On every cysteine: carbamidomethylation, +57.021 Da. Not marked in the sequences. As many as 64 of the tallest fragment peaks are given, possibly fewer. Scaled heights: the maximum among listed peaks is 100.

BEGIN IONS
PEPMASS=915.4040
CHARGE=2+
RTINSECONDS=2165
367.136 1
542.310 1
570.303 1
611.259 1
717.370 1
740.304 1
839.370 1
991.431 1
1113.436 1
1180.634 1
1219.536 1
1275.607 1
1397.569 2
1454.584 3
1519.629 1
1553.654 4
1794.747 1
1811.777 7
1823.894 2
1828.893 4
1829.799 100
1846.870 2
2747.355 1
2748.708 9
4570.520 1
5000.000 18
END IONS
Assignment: YIVGHFDDENSENYK 90%
PTMs: none | Elemental formula: C81H112N20O29 | Theoretical neutral mass: 1828.7904 Da | Precursor mass error: +1.7 ppm | Backbone bonds with an ion: 5 of 14 | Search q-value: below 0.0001 | From protein: Thioredoxin domain-containing protein (EDS130_LOCUS13790, A0A814QM97) | Residues: 155-169 | Precursor neutral mass: 1828.793 Da
Annotation:
a5 542.310
b5 570.303
b6 717.370
y9 1113.436
y11 1397.569
y12 1454.584
y13 1553.654
p 1829.799

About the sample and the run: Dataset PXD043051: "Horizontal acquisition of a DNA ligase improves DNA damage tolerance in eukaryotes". Species: Adineta vaga. Sample details: material: whole animal soluble protein extract. Peptides were produced with trypsin as the protease. Mass spectrometer: timsTOF Pro.